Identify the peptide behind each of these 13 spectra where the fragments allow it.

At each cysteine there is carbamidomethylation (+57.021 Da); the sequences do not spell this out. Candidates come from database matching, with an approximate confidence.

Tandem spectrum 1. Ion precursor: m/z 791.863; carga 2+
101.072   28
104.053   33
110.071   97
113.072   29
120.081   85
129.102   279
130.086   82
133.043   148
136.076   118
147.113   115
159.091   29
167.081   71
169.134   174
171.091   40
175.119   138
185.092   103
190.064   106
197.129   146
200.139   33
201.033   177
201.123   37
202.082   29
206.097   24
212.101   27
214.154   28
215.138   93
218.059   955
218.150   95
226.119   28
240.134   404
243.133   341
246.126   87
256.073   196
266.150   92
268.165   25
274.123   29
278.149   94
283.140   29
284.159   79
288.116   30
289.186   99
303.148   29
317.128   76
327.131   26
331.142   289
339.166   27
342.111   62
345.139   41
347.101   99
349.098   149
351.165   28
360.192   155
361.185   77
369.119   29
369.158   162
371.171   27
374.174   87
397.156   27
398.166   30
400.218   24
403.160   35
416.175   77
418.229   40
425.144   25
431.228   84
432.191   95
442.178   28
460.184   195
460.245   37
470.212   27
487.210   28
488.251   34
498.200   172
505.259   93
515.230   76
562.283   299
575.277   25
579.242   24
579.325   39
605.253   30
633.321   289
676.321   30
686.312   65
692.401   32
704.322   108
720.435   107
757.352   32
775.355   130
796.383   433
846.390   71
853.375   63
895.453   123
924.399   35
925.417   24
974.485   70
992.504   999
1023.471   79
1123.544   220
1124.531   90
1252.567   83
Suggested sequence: GCLEMPVYAGSEAAK, 0.99
Explained intensity: 61%; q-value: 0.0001; Protein: Actin-related protein 2/3 complex subunit 5 (NCU03438, Q1K5B4)
Explained peaks: 104.053 is immonium M, 129.102 is y1-H2O, 130.086 is y1-NH3, 133.043 is immonium C(cam), 136.076 is immonium Y, 147.113 is y1, 169.134 is int PV-CO, 190.064 is a2, 197.129 is int PV, 200.139 is y2-H2O, 201.123 is y2-NH3, 215.138 is int LE-CO, 218.059 is b2, 218.150 is y2, 243.133 is int LE, 246.126 is int CL-CO, 274.123 is int CL, 288.116 is int SEA, 289.186 is y3, 303.148 is a3, 331.142 is b3, 345.139 is int AGSE, 360.192 is int PVY, 374.174 is int LEM, 400.218 is y4-H2O, 418.229 is y4, 431.228 is int PVYA, 432.191 is a4, 442.178 is b4-H2O, 460.184 is b4, 488.251 is int PVYAG, 505.259 is y5, 562.283 is y6, 633.321 is y7, 796.383 is y8, 895.453 is y9, 974.485 is y10-H2O, 992.504 is y10, 1123.544 is y11

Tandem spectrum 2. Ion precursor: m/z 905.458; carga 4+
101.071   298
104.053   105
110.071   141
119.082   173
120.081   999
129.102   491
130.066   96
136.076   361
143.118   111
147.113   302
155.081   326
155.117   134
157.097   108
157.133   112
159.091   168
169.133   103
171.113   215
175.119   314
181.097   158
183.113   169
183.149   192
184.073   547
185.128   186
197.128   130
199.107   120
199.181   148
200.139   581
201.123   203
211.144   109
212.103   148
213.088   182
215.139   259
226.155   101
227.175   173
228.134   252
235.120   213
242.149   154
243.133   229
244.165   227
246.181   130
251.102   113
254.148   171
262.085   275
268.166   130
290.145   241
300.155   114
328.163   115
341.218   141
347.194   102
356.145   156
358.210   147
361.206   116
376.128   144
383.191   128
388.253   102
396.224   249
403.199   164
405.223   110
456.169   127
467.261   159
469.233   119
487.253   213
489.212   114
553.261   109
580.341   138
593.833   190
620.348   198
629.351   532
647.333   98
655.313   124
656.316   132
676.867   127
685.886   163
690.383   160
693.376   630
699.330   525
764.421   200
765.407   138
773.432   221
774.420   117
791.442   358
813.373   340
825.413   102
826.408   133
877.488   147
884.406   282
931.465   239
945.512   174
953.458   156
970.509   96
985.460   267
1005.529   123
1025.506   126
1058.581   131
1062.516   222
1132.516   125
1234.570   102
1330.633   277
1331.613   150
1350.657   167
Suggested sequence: PHAVTIATPGLQALILCGPGSSFPTFTANPDENPK, 0.99
Explained intensity: 41%; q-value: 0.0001; Protein: Mannose-1-phosphate guanyltransferase (NCU03548, Q1K4M0)
Explained peaks: 101.071 is immonium Q, 110.071 is immonium H, 120.081 is immonium F, 129.102 is y1-H2O, 147.113 is y1, 212.103 is int GPG, 226.155 is y2-H2O, 235.120 is b2, 244.165 is y2, 268.166 is int PGL, 358.210 is y3, 396.224 is b8++, 405.223 is b4, 456.169 is int NPDE, 467.261 is int PGLQA, 469.233 is y4-H2O, 487.253 is y4, 580.341 is int PGLQAL, 593.833 is b12++, 620.348 is b13-H2O++, 629.351 is b13++, 685.886 is b14++, 690.383 is b7, 699.330 is y6, 773.432 is b8-H2O, 791.442 is b8, 813.373 is y7, 884.406 is y8, 945.512 is b10, 985.460 is y9, 1058.581 is b11, 1132.516 is y10, 1330.633 is y12

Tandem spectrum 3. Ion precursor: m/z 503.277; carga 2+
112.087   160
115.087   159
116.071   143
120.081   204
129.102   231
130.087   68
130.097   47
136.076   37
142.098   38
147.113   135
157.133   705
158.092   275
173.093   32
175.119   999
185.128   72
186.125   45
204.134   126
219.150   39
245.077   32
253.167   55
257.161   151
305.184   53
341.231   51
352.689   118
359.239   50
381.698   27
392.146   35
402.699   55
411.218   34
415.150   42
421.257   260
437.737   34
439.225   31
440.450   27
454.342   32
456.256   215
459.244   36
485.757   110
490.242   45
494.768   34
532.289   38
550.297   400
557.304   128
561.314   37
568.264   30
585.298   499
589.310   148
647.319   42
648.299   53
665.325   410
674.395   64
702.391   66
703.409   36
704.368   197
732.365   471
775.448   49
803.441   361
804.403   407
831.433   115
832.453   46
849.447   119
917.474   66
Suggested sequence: ALRDEFVR, 0.99
Explained intensity: 74%; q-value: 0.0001; Protein: Succinate--CoA ligase [ADP-forming] subunit alpha, mitochondrial (tca-8, Q9P727)
Explained peaks: 112.087 is immonium R-NH3, 120.081 is immonium F, 157.133 is a2, 158.092 is y1-NH3, 175.119 is y1, 185.128 is b2, 245.077 is int DE, 257.161 is y2-NH3, 341.231 is b3, 392.146 is int DEF, 402.699 is y6-NH3++, 411.218 is y6++, 421.257 is y3, 439.225 is b4-NH3, 456.256 is b4, 459.244 is y7-NH3++, 494.768 is p-NH3++, 532.289 is y4-H2O, 550.297 is y4, 557.304 is a5, 585.298 is b5, 647.319 is y5-H2O, 648.299 is y5-NH3, 665.325 is y5, 704.368 is a6, 732.365 is b6, 803.441 is a7, 804.403 is y6-NH3, 831.433 is b7, 917.474 is y7-NH3

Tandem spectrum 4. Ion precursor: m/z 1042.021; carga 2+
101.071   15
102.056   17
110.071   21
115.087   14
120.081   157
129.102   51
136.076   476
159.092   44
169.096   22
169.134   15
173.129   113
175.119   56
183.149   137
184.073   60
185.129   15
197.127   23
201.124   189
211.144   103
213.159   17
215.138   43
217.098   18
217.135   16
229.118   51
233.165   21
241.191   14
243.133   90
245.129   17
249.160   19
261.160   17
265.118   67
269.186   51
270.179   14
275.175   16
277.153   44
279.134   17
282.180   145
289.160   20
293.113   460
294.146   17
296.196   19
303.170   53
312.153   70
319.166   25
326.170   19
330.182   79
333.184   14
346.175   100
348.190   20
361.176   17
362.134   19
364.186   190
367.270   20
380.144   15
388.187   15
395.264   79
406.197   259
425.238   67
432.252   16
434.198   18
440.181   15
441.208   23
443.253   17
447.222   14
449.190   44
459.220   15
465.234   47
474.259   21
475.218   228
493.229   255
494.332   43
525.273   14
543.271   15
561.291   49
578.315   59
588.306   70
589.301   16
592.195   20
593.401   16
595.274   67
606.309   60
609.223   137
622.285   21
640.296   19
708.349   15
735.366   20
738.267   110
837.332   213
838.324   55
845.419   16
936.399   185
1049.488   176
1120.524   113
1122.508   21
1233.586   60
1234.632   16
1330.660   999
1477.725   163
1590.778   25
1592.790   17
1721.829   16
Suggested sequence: SLYELFPLALVVECCGGR, 0.99
Explained intensity: 80%; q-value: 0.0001; Protein: fructose-bisphosphatase (NCU04483, Q7RYC4)
Explained peaks: 102.056 is immonium E, 120.081 is immonium F, 136.076 is immonium Y, 173.129 is a2, 175.119 is y1, 183.149 is int PL-CO, 185.129 is int LA, 201.124 is b2, 211.144 is int PL, 213.159 is int LV, 215.138 is int EL-CO, 217.135 is int FP-CO, 229.118 is int VE, 233.165 is int LF-CO, 243.133 is int EL, 245.129 is int FP, 249.160 is int LY-CO, 261.160 is int LF, 265.118 is int YE-CO, 277.153 is int LY, 282.180 is int PLA, 289.160 is y3, 293.113 is int YE, 346.175 is b3-H2O, 364.186 is b3, 388.187 is int LYE-H2O, 395.264 is int PLAL, 406.197 is int LYE, 449.190 is y4, 465.234 is a4, 475.218 is b4-H2O, 493.229 is b4, 494.332 is int PLALV, 578.315 is a5, 588.306 is b5-H2O, 592.195 is y5-NH3, 593.401 is int PLALVV, 606.309 is b5, 609.223 is y5, 735.366 is b6-H2O, 738.267 is y6, 837.332 is y7, 936.399 is y8, 1049.488 is y9, 1120.524 is y10, 1330.660 is y12, 1477.725 is y13

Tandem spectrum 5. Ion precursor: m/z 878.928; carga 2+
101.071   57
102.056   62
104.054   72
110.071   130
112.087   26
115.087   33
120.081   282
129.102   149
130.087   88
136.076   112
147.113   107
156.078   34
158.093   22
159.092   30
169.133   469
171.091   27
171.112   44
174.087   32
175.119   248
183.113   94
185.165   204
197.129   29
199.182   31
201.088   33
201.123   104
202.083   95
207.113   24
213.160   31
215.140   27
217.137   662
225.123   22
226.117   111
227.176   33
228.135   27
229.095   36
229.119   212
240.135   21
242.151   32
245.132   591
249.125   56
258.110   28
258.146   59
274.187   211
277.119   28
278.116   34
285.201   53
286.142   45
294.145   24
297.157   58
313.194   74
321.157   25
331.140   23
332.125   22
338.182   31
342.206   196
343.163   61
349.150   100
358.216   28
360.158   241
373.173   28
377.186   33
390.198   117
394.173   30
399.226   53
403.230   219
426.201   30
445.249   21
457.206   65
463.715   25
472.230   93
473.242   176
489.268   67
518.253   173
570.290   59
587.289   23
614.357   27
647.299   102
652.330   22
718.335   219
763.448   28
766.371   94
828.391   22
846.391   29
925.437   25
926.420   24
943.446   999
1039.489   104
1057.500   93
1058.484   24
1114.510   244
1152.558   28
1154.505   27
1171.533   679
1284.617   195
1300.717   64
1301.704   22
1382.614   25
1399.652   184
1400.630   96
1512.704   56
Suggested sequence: LMIDLGGNPQAEDEVR, 0.99
Explained intensity: 64%; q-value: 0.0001; Protein: Karyopherin Kap123 (NCU05650, Q7S610)
Explained peaks: 101.071 is immonium Q, 102.056 is immonium E, 104.054 is immonium M, 112.087 is immonium R-NH3, 158.093 is y1-NH3, 171.112 is int LG, 175.119 is y1, 201.088 is int AE, 201.123 is int ID-CO, 217.137 is a2, 226.117 is int PQ, 228.135 is int LGG, 229.095 is int GGN, 229.119 is int ID, 245.132 is b2, 274.187 is y2, 286.142 is int DLG, 297.157 is int PQA, 343.163 is int DLGG, 358.216 is b3, 360.158 is int MID, 399.226 is int IDLG, 403.230 is y3, 426.201 is int PQAE, 445.249 is a4, 463.715 is y8-NH3++, 472.230 is y8++, 473.242 is b4, 518.253 is y4, 647.299 is y5, 718.335 is y6, 828.391 is y7-H2O, 846.391 is y7, 925.437 is y8-H2O, 926.420 is y8-NH3, 943.446 is y8, 1039.489 is y9-H2O, 1057.500 is y9, 1114.510 is y10, 1154.505 is y11-NH3, 1171.533 is y11, 1284.617 is y12, 1382.614 is y13-NH3, 1399.652 is y13

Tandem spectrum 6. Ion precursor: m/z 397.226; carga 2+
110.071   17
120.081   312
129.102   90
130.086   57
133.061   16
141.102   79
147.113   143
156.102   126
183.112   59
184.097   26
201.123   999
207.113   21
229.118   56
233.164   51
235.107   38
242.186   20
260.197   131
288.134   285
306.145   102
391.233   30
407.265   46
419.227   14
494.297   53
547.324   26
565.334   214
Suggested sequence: DIASFIK, 0.70 or DLASFLK, 0.30
These differ only by I and L, which have the same mass.
Explained peaks for the leading candidate: 120.081 is immonium F, 129.102 is y1-H2O, 130.086 is y1-NH3, 147.113 is y1, 201.123 is a2, 207.113 is int SF-CO, 229.118 is b2, 235.107 is int SF, 242.186 is y2-H2O, 260.197 is y2, 288.134 is int ASF-H2O, 306.145 is int ASF, 407.265 is y3, 419.227 is int IASF, 494.297 is y4, 547.324 is y5-H2O, 565.334 is y5

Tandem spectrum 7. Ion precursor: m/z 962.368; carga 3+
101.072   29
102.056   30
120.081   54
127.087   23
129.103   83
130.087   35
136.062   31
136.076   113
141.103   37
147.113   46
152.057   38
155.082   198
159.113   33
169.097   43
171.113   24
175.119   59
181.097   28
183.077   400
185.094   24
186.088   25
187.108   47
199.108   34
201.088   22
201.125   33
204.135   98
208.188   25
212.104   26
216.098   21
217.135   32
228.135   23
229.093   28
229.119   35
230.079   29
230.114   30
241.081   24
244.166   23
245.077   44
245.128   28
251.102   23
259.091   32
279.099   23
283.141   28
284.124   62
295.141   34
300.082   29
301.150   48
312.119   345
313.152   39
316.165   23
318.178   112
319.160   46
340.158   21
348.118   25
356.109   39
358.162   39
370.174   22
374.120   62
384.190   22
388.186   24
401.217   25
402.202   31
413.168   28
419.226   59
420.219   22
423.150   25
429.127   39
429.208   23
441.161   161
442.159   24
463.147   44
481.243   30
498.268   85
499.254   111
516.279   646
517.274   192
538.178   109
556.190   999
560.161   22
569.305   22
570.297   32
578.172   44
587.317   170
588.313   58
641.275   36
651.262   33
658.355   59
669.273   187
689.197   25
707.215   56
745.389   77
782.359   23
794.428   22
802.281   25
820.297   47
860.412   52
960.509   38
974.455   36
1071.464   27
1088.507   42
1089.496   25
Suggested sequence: [Acetyl]-S[Phospho]AEEDLIDYS[Phospho]DDELNNDSAAPTNGK, 0.70 or [Acetyl]-S[Phospho]AEEDLIDY[Phospho]SDDELNNDSAAPTNGK, 0.25
Localization is not certain.
Protein: ATP-dependent RNA helicase SUB2 (NCU09076, Q7RW10)
Explained peaks for the leading candidate: 102.056 is immonium E, 129.103 is y1-H2O, 130.087 is y1-NH3, 136.076 is immonium Y, 141.103 is int AP-CO, 147.113 is y1, 169.097 is int AP, 171.113 is int PT-CO, 181.097 is int PT-H2O, 183.077 is b2-H3PO4, 187.108 is y2-NH3, 199.108 is int PT, 201.088 is int AE, 201.125 is int DL-CO, 204.135 is y2, 212.104 is int SAA-H2O, 216.098 is int TN, 228.135 is int LN, 229.093 is int NN, 229.119 is int DL, 230.079 is int ND, 230.114 is int SAA, 241.081 is int EE-H2O, 245.077 is int ED, 251.102 is int DY-CO, 259.091 is int EE, 279.099 is int DY, 295.141 is int PTN-H2O, 301.150 is y3-NH3, 312.119 is b3-H3PO4, 313.152 is int PTN, 318.178 is y3, 356.109 is int EED-H2O, 358.162 is int EDL, 370.174 is int PTNG, 374.120 is int EED, 384.190 is int APTN, 401.217 is y4-H2O, 402.202 is y4-NH3, 419.226 is y4, 441.161 is b4-H3PO4, 498.268 is y5-H2O, 499.254 is y5-NH3, 516.279 is y5, 556.190 is b5-H3PO4, 569.305 is y6-H2O, 587.317 is y6, 658.355 is y7, 669.273 is b6-H3PO4, 745.389 is y8, 782.359 is b7-H3PO4, 860.412 is y9, 974.455 is y10, 1071.464 is y11-NH3, 1088.507 is y11

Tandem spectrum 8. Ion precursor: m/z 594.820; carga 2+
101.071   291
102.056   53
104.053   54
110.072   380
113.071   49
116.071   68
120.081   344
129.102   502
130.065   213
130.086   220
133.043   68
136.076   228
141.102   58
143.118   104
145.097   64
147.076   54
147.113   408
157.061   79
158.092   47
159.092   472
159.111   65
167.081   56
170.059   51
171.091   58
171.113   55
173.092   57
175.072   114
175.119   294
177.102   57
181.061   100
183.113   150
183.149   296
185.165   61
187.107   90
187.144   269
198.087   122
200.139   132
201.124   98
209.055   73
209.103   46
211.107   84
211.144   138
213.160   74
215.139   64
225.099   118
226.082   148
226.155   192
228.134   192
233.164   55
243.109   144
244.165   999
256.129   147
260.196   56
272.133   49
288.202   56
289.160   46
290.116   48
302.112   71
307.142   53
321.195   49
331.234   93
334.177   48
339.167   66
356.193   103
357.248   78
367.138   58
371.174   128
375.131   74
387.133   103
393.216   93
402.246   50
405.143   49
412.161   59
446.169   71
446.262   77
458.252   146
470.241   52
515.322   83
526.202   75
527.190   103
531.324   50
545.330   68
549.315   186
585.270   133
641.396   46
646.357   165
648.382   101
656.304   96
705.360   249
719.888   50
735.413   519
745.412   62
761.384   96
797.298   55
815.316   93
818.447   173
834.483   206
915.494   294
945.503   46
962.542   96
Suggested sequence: SSVPLCVDALK, 0.99
Explained intensity: 21%; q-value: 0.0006; Protein: COP9 signalosome complex subunit 1 (csn-1, Q7RXQ1)
Explained peaks: 129.102 is y1-H2O, 130.086 is y1-NH3, 133.043 is immonium C(cam), 147.076 is a2, 147.113 is y1, 157.061 is b2-H2O, 175.072 is b2, 256.129 is b3-H2O, 260.196 is y2, 331.234 is y3, 446.262 is y4, 458.252 is y8++, 545.330 is y5, 705.360 is y6, 818.447 is y7, 915.494 is y8

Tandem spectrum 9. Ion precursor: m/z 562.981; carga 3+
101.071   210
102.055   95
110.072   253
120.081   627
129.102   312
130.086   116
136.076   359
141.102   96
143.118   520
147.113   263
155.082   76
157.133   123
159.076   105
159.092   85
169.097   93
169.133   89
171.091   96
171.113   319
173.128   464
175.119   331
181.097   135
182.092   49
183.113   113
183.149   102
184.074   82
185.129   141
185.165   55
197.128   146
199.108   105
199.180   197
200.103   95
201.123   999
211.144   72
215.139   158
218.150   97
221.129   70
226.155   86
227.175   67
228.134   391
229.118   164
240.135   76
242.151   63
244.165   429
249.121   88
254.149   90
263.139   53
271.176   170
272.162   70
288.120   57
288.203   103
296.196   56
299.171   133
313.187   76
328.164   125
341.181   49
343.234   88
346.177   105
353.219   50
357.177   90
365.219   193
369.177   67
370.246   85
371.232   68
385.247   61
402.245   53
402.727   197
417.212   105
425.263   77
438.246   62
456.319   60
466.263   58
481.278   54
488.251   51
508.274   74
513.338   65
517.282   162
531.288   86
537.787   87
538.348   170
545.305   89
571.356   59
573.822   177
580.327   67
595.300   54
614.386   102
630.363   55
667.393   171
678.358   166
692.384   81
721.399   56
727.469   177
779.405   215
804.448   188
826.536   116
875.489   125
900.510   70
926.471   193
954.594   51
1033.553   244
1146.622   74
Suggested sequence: DLQALLGTAHELHIR, 0.99
Explained intensity: 31%; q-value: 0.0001; Protein: Protein pbn1 (pbn1, Q7RYM7)
Explained peaks: 101.071 is immonium Q, 102.055 is immonium E, 110.072 is immonium H, 175.119 is y1, 201.123 is a2, 229.118 is b2, 254.149 is int LGT-H2O, 271.176 is y2-NH3, 272.162 is int LGT, 288.203 is y2, 313.187 is int LQA, 357.177 is b3, 385.247 is int LLGT, 402.727 is y6++, 425.263 is y3, 438.246 is y7++, 508.274 is y9-H2O++, 517.282 is y9++, 538.348 is y4, 573.822 is y10++, 630.363 is y11++, 667.393 is y5, 721.399 is y13-NH3++, 804.448 is y6, 875.489 is y7, 1033.553 is y9

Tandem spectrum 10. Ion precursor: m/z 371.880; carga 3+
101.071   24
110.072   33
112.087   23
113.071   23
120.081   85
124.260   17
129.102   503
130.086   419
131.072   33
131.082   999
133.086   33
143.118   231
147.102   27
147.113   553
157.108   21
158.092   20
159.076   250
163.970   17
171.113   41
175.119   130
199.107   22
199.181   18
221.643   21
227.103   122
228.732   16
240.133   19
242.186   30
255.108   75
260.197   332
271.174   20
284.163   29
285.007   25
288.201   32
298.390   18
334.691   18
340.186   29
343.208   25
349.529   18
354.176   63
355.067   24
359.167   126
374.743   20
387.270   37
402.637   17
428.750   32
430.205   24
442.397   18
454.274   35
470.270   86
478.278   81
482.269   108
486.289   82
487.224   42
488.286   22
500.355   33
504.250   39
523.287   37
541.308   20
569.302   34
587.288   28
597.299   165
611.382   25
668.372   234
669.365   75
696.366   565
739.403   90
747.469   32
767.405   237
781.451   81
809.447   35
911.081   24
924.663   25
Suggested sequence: SAVDRVPEIK, 0.98
Explained intensity: 51%; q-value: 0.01; Protein: acetyl-CoA C-acetyltransferase (NCU02571, Q7SHP4)
Explained peaks: 112.087 is immonium R-NH3, 129.102 is y1-H2O, 130.086 is y1-NH3, 131.082 is a2, 147.113 is y1, 159.076 is b2, 240.133 is b3-H2O, 242.186 is y2-H2O, 260.197 is y2, 340.186 is int PEI, 428.750 is y7++, 470.270 is int VDRV, 478.278 is y8++, 482.269 is int RVPE, 486.289 is y4

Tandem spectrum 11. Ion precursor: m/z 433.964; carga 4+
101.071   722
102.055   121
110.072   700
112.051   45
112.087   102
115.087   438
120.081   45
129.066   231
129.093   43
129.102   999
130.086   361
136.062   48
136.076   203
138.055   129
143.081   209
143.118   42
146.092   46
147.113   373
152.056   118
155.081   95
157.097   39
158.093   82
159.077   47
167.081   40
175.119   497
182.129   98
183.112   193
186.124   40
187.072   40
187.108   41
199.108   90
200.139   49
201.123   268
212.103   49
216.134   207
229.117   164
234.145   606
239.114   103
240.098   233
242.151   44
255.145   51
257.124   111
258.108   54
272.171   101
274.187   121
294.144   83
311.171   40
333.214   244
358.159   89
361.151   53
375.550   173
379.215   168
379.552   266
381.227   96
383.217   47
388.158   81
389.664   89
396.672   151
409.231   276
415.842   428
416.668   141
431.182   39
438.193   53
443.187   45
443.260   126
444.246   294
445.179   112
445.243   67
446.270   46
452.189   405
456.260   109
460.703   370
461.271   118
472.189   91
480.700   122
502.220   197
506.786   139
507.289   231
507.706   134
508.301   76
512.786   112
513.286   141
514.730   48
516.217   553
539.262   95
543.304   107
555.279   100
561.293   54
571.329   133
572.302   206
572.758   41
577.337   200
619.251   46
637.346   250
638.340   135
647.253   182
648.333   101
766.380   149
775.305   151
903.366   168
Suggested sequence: AADDHHQQQLQQVSK, 0.99
Explained intensity: 46%; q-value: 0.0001; Protein: ELK domain-containing protein (NCU04826, Q7S6K9)
Explained peaks: 101.071 is immonium Q, 110.072 is immonium H, 115.087 is a2, 129.102 is y1-H2O, 130.086 is y1-NH3, 143.081 is b2, 147.113 is y1, 216.134 is y2-H2O, 234.145 is y2, 240.098 is b3-H2O, 258.108 is b3, 333.214 is y3, 388.158 is b7++, 443.187 is b8-H2O++, 443.260 is y4-H2O, 444.246 is y4-NH3, 452.189 is b8++, 461.271 is y4, 507.706 is b9-NH3++, 516.217 is b9++, 572.302 is y5-NH3, 572.758 is b10++, 647.253 is b6, 775.305 is b7, 903.366 is b8

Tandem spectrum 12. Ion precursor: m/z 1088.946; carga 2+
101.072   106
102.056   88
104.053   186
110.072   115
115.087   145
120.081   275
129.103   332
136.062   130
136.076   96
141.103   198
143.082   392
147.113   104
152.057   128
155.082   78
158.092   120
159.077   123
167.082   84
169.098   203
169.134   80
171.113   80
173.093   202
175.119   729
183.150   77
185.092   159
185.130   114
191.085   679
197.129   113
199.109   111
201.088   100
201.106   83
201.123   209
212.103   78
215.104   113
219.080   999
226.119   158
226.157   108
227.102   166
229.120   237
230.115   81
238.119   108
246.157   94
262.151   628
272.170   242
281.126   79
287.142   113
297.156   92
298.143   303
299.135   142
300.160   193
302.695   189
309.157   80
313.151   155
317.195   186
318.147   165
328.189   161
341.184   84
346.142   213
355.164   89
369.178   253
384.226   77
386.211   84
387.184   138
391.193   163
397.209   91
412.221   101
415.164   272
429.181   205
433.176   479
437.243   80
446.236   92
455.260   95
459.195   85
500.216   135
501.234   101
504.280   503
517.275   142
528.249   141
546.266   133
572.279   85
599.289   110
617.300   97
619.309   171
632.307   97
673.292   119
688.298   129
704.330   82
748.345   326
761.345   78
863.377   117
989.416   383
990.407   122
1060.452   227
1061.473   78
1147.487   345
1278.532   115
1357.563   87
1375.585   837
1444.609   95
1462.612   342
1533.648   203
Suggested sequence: SMVDLASPMSAGS[Phospho]DEDLESR, 0.99
Explained intensity: 55%; Protein: Uncharacterized protein (NCU01908, Q7SH98)
Explained peaks: 102.056 is immonium E, 104.053 is immonium M, 158.092 is y1-NH3, 159.077 is int AS, 167.082 is int SP-H2O, 175.119 is y1, 185.092 is int SP, 185.130 is int LA, 191.085 is a2, 201.123 is int DL-CO, 215.104 is int VD, 219.080 is b2, 229.120 is int DL, 262.151 is y2, 318.147 is b3, 328.189 is int VDL, 346.142 is int MVD, 391.193 is y3, 415.164 is b4-H2O, 433.176 is b4, 504.280 is y4, 528.249 is b5-H2O, 546.266 is b5, 599.289 is b6-H2O, 617.300 is b6, 619.309 is y5, 688.298 is y13-H3PO4++, 704.330 is b7, 748.345 is y6, 863.377 is y7, 989.416 is y9-H3PO4, 1060.452 is y10-H3PO4, 1147.487 is y11-H3PO4, 1278.532 is y12-H3PO4, 1375.585 is y13-H3PO4, 1462.612 is y14-H3PO4, 1533.648 is y15-H3PO4

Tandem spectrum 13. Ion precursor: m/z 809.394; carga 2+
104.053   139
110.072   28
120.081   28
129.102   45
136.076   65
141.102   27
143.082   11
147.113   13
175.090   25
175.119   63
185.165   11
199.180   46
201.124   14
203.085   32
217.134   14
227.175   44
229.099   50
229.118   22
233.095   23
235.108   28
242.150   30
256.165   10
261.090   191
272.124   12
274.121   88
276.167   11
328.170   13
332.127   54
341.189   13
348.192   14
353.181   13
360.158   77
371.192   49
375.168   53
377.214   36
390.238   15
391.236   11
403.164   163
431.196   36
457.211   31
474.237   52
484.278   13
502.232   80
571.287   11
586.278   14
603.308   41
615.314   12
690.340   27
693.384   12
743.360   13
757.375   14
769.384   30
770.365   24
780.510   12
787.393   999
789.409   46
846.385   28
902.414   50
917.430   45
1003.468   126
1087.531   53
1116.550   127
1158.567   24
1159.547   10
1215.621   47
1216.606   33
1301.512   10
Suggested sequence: AAMEVITDPSPETTR, 0.99
Explained intensity: 74%; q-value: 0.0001; Protein: Hsp70 nucleotide exchange factor fes-1 (fes-1, Q9C239)
Explained peaks: 104.053 is immonium M, 143.082 is b2, 175.090 is int AM-CO, 175.119 is y1, 201.124 is int EV-CO, 203.085 is int AM, 229.118 is int EV, 233.095 is int ME-CO, 261.090 is int ME, 274.121 is b3, 276.167 is y2, 332.127 is int AME, 360.158 is int MEV, 375.168 is a4, 377.214 is y3, 403.164 is b4, 431.196 is int AMEV, 474.237 is a5, 502.232 is b5, 586.278 is y5-NH3, 603.308 is y5, 615.314 is b6, 690.340 is y6, 769.384 is y7-H2O, 770.365 is y7-NH3, 787.393 is y7, 902.414 is y8, 1003.468 is y9, 1116.550 is y10, 1215.621 is y11

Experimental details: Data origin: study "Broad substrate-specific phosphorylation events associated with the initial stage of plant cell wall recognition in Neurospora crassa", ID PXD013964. Biological source: Neurospora crassa. Enzyme: trypsin. These spectra were measured on Q Exactive.